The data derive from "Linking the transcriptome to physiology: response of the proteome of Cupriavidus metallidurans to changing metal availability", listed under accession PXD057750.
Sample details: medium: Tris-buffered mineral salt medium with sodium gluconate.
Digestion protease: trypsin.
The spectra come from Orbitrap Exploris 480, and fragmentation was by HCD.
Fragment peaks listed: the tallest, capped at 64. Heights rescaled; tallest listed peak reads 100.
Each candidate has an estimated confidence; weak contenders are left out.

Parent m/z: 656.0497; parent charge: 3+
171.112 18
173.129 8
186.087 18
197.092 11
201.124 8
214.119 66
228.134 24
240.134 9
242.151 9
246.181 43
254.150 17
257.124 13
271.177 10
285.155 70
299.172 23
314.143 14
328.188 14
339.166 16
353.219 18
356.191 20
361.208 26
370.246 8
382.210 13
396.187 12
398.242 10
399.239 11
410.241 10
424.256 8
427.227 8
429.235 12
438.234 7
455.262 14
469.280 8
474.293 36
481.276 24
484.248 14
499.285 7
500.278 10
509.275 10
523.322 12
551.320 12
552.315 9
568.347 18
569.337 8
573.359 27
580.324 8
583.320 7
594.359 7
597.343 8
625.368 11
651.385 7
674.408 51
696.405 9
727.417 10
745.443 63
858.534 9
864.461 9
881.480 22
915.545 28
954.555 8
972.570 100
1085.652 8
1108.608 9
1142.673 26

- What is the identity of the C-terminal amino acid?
  Residue: lysine (K).

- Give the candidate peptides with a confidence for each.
  VNALGIGAQGLGGLATVLDVK
Match confidence: very high

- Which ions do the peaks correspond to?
  int. LG at 171.112 | int. TV-CO at 173.129 | int. NA at 186.087 | b2-NH3 at 197.092 | int. TV at 201.124 | b2 at 214.119 | int. ALG at 242.151 | y2 at 246.181 | int. GAQ at 257.124 | b3 at 285.155 | int. NAL at 299.172 | int. GAQG at 314.143 | int. VLD at 328.188 | int. NALG at 356.191 | y3 at 361.208 | a4 at 370.246 | b4 at 398.242 | int. TVLD at 429.235 | b5-NH3 at 438.234 | b5 at 455.262 | y4 at 474.293 | b6-NH3 at 551.320 | b6 at 568.347 | y5 at 573.359 | b7 at 625.368 | y6 at 674.408 | b8 at 696.405 | y7 at 745.443 | y8 at 858.534 | b10-NH3 at 864.461 | b10 at 881.480 | y9 at 915.545 | y10-H2O at 954.555 | y10 at 972.570 | y11 at 1085.652 | b13 at 1108.608 | y12 at 1142.673
Probably mixed in: VGAPGVLPFGVAMVAPVIM(ox)K/3 at m/z 657.04, with b3 at 228.134 | b5 at 382.210 | b6 at 481.276 | b7 at 594.359